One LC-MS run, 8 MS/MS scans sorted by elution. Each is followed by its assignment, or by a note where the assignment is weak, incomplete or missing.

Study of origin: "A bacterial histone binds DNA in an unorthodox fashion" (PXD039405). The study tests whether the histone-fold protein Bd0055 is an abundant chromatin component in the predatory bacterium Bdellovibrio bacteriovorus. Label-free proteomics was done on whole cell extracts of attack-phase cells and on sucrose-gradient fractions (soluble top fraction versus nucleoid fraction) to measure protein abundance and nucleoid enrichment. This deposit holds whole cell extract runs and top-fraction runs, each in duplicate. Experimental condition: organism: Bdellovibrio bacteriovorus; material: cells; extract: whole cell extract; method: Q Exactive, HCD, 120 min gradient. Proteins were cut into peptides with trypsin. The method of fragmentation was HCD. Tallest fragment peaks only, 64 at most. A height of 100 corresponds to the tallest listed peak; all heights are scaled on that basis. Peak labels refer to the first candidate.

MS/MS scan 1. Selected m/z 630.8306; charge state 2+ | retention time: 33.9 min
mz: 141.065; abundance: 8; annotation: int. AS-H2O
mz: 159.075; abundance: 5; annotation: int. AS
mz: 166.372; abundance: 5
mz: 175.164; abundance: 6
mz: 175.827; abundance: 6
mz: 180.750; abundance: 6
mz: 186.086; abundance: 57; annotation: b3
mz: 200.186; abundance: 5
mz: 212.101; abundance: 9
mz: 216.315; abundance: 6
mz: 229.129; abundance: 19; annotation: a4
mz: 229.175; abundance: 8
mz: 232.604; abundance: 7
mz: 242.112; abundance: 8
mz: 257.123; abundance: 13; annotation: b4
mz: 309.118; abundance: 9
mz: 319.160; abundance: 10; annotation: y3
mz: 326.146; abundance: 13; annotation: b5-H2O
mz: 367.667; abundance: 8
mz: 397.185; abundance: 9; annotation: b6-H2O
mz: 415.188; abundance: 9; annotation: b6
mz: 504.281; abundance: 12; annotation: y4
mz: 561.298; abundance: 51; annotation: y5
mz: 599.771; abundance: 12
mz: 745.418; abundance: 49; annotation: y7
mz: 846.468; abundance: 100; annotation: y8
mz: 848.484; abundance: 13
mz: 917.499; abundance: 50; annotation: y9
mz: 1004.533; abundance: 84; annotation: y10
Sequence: GAGASATLAGK[Carbamidomethyl]GDK, 70%

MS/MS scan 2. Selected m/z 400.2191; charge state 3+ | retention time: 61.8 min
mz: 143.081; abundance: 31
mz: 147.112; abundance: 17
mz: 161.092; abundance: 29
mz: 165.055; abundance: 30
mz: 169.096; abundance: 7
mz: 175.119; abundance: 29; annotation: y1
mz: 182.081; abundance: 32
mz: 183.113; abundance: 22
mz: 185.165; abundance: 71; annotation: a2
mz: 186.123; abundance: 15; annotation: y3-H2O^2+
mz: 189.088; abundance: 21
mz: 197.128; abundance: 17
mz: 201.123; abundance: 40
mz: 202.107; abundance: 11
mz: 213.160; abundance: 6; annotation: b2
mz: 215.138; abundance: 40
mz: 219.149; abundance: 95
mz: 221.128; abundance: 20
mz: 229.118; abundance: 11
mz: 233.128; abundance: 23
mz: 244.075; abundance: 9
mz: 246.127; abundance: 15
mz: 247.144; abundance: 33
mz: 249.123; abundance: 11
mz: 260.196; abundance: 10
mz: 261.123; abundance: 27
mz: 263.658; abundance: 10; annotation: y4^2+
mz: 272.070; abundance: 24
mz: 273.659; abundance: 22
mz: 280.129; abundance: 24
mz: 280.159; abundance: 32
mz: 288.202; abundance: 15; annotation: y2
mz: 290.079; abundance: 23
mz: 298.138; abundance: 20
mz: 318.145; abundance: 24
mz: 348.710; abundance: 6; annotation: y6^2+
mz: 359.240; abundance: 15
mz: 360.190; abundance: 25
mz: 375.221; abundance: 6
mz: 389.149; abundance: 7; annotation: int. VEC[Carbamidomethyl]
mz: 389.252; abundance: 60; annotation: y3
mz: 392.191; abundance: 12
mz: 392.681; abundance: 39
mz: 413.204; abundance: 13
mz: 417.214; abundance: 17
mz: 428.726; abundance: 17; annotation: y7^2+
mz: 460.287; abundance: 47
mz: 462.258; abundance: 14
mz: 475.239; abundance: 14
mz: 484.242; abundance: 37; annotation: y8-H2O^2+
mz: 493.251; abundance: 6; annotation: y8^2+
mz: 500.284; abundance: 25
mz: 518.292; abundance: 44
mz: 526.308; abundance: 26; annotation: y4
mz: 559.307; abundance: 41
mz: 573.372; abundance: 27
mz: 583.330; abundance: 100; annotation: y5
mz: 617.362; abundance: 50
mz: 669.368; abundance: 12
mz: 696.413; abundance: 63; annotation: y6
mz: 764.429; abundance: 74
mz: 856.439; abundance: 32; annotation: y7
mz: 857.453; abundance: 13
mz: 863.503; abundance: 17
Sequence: LVEC[Carbamidomethyl]LGHTLR picked at isotope +1, 99%
Theoretical neutral mass: 1196.6336 Da | Matched intensity: 29% | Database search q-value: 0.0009 | Organism: Bdellovibrio bacteriovorus | Order not shown by the fragments: L1-V2

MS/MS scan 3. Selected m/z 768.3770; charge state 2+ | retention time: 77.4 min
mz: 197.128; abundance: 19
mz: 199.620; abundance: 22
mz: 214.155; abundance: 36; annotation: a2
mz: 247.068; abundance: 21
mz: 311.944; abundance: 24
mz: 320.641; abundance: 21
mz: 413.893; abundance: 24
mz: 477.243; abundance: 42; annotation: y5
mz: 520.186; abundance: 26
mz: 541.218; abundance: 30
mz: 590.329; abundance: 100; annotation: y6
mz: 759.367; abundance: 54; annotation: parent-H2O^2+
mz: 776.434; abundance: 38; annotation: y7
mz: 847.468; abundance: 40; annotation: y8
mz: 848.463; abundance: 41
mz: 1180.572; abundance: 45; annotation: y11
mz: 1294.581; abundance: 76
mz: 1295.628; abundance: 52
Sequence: QINDSMAK[Carboxymethyl]LASGSR, 40%

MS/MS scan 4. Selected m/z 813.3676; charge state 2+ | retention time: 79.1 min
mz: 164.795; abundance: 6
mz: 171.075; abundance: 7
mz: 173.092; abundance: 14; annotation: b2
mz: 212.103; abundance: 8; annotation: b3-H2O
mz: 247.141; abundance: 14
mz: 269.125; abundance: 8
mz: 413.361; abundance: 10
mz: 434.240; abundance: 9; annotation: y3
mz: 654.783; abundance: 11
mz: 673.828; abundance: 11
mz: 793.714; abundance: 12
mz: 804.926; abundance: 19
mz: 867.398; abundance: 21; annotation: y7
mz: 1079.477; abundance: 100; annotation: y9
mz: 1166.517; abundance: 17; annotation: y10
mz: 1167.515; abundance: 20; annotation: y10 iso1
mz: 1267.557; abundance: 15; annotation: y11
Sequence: ATGQTSPDFNGDTWK picked at isotope +1, 90%
Theoretical neutral mass: 1623.7165 Da | Matched intensity: 68% | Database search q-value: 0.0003 | Organism: Bdellovibrio bacteriovorus | Order not shown by the fragments: A1-T2, G3-Q4, P7-D8, F9-D12, T13-K15

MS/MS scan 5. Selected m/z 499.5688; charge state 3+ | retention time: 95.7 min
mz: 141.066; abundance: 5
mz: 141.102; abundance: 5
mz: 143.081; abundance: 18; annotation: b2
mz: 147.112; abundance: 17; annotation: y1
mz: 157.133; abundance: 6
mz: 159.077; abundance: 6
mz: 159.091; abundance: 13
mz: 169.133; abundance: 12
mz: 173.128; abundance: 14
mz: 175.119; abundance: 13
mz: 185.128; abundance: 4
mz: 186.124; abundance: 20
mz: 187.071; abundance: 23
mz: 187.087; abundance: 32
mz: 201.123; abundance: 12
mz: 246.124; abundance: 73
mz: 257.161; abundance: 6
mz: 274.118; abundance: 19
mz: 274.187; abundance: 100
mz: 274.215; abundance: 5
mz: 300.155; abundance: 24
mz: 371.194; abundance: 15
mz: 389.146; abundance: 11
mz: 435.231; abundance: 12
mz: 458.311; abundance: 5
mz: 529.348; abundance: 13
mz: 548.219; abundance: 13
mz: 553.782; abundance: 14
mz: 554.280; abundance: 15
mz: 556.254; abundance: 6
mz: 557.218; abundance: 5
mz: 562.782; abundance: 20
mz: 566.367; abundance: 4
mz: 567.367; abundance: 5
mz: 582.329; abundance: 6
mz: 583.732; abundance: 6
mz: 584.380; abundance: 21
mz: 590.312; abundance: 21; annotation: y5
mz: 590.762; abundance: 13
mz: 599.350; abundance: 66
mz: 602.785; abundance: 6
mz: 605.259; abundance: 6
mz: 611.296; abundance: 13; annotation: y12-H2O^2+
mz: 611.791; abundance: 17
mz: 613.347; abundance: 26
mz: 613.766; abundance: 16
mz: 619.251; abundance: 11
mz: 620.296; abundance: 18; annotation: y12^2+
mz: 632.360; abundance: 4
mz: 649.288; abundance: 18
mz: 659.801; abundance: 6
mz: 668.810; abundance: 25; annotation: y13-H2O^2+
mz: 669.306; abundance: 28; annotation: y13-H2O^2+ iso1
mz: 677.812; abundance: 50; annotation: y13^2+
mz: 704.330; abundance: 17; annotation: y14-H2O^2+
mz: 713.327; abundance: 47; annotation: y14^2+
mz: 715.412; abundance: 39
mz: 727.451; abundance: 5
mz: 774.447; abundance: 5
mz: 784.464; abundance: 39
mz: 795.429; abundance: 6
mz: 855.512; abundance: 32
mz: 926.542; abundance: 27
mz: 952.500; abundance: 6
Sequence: AADDAAGLAISENLK, carrying a calcium ion in place of two protons (+37.947 Da) at an undetermined site, 35%

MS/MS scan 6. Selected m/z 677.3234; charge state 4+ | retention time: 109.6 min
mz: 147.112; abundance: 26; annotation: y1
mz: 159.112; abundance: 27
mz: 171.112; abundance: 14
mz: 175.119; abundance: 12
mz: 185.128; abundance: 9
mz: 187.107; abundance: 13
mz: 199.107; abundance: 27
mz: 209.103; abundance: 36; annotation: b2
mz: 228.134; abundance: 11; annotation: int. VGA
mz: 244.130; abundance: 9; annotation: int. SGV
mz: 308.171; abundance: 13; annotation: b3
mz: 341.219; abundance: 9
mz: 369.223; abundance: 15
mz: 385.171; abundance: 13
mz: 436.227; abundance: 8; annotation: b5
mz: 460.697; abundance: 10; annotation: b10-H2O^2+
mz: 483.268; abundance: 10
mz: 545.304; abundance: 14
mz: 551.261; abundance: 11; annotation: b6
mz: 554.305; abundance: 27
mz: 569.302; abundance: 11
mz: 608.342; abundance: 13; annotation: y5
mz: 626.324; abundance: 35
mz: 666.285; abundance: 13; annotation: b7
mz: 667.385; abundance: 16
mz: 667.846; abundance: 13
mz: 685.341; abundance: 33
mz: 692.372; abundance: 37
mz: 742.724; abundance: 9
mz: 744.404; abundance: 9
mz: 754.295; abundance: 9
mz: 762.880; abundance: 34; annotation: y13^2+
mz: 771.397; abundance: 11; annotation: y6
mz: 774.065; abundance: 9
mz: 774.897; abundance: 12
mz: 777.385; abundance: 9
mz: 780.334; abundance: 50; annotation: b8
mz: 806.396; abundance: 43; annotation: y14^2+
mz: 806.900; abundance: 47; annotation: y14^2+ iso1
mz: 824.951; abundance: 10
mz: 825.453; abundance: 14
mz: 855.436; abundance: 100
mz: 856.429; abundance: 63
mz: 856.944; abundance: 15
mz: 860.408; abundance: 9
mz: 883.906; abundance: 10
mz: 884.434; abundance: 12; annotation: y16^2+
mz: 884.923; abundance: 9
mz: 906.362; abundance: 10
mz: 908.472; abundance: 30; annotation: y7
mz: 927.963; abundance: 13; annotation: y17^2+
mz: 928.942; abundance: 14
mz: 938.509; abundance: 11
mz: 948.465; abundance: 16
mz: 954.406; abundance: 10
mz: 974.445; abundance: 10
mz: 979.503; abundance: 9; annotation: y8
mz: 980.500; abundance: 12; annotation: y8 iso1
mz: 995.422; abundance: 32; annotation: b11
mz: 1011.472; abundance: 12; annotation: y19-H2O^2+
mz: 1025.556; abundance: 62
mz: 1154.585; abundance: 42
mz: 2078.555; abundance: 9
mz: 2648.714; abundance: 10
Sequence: AHVGADDNASGVSGVM[Oxidation]ELAHYYANLK picked at isotope +1, 99%
Theoretical neutral mass: 2704.2551 Da | Matched intensity: 36% | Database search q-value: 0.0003 | Organism: Bdellovibrio bacteriovorus | Order not shown by the fragments: A1-H2, G4-A5, G14-L18, Y22-L25

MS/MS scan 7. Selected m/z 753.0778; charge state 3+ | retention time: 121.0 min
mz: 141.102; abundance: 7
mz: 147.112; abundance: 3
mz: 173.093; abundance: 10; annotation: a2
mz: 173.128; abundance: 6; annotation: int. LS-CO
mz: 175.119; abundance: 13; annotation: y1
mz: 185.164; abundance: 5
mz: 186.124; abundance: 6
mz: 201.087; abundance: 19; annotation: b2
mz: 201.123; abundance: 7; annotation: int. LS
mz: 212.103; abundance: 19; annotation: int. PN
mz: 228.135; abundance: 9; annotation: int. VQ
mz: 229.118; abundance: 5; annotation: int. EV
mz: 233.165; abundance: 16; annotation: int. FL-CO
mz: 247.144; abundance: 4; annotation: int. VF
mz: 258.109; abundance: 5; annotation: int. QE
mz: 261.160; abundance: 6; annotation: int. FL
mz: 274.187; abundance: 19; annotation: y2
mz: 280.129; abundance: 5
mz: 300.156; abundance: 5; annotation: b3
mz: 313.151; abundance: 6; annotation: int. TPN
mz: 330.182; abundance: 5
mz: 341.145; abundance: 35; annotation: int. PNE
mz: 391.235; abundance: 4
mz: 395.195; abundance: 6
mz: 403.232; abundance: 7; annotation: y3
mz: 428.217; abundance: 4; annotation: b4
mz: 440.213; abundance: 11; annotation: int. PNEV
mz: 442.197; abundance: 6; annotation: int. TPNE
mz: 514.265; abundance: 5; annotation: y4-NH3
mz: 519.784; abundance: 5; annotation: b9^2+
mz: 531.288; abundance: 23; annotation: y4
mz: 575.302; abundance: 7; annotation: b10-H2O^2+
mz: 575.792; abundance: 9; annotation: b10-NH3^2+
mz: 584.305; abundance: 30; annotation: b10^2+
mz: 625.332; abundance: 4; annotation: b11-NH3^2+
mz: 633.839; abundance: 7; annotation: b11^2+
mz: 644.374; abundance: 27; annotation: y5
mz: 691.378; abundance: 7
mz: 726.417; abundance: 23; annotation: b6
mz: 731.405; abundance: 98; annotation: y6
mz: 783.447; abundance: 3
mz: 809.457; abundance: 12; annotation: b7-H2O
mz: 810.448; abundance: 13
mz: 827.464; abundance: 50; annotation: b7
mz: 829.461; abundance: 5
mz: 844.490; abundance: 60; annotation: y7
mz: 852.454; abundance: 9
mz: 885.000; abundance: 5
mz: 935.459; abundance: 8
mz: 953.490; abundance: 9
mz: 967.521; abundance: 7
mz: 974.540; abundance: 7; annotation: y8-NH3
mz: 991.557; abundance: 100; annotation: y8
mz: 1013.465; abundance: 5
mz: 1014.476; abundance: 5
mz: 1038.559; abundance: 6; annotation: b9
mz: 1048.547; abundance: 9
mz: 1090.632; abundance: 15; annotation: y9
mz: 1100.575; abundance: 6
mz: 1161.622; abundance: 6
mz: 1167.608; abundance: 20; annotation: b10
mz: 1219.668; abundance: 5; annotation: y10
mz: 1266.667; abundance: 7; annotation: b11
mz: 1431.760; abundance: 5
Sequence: AEVQK[Carbamidomethyl]LTPNEVFLSIQEVR, 75%

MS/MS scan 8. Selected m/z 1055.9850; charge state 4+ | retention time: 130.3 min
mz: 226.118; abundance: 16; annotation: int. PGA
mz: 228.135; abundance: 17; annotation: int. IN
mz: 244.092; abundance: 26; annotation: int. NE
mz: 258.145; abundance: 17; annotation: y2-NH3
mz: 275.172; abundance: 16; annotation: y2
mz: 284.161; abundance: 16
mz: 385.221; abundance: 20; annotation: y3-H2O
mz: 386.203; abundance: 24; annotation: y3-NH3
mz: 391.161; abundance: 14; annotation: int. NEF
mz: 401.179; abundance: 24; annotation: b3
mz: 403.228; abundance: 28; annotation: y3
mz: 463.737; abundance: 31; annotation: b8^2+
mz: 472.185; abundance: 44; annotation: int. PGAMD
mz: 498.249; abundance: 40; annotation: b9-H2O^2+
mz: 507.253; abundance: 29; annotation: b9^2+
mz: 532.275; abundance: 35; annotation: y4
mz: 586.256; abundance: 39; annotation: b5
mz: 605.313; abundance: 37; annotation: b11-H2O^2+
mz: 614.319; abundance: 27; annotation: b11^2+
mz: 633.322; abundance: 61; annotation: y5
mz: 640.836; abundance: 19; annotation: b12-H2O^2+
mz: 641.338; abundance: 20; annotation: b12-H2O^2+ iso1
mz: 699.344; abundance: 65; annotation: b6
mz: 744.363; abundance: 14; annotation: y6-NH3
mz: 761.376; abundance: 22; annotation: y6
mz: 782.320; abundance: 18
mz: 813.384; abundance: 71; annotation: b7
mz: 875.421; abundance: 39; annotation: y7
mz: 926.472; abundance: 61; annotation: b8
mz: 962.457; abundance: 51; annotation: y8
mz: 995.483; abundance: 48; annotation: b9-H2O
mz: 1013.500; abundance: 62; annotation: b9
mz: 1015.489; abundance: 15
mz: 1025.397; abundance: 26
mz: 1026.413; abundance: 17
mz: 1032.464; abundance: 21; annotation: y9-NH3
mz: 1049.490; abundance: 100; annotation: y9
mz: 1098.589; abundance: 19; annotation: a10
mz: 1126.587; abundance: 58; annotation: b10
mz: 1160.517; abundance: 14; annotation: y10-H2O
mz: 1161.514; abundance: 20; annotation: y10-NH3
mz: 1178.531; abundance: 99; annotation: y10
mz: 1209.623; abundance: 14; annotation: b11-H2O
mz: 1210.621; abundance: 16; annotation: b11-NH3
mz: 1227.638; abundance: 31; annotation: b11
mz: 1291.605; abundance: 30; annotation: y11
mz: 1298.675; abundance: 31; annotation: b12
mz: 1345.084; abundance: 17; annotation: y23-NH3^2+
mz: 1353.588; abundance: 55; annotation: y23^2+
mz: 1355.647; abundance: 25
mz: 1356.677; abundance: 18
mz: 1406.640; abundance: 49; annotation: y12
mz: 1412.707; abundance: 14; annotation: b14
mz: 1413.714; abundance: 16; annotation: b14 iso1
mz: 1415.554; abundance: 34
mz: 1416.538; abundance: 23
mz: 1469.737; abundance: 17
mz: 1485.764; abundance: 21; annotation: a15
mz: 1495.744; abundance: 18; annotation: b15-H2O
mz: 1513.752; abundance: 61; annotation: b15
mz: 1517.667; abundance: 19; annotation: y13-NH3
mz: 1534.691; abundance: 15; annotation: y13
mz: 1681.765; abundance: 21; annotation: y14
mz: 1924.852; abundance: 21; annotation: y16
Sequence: REDGQINLSLTAGGTPGAMDFYNEFQDIESSNQTEQQK picked at isotope +2, 98%
Theoretical neutral mass: 4217.9084 Da | Matched intensity: 90% | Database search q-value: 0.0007 | Organism: Bdellovibrio bacteriovorus | Order not shown by the fragments: R1-D3, G4-Q5, P16-Y22, N23-E24, Q37-K38